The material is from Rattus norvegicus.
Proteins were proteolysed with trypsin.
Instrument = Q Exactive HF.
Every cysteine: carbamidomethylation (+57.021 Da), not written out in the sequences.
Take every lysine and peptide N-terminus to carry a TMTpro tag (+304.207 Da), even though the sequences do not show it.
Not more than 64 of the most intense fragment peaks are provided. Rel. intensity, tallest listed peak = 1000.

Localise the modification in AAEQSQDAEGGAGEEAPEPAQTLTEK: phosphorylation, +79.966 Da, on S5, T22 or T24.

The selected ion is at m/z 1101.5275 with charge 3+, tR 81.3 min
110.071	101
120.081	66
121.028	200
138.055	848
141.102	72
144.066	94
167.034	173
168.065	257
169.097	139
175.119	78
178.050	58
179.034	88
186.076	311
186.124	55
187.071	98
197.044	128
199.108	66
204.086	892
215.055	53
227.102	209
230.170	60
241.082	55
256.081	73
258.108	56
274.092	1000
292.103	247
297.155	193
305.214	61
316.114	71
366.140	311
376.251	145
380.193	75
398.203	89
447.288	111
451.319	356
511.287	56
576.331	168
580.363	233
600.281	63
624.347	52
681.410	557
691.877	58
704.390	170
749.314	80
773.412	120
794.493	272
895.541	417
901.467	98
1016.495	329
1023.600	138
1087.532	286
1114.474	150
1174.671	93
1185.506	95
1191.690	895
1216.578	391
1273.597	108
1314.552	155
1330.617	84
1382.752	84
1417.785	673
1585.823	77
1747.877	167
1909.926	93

Site = S5; peptide = AAEQS(ph)QDAEGGAGEEAPEPAQTLTEK. S5 accounts for y5 at 895.541, y8 at 1191.690 and y10 at 1417.785, which T22 cannot do. It is S5, and not T24, that fits y3 at 681.410, y8 at 1191.690 and y10 at 1417.785.

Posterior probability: 0.99
Peak identities:
451.319: y1
580.363: y2
681.410: y3
794.493: y4
895.541: y5
1023.600: y6
1191.690: y8
1417.785: y10
376.251: b1
447.288: b2
576.331: b3
704.390: b4
1114.474: b7
1185.506: b8
1314.552: b9
1174.671: y8-NH3
773.412: b5-H3PO4
901.467: b6-H3PO4
1016.495: b7-H3PO4
1087.532: b8-H3PO4
1273.597: b10-H3PO4
1330.617: b11-H3PO4
141.102: internal AP-CO
169.097: internal AP
187.071: internal DA
199.108: internal PE-CO
227.102: internal PE
258.108: internal EQ
297.155: internal PAQ
316.114: internal DAE
398.203: internal PAQT
511.287: internal PAQTL
305.214: tag ion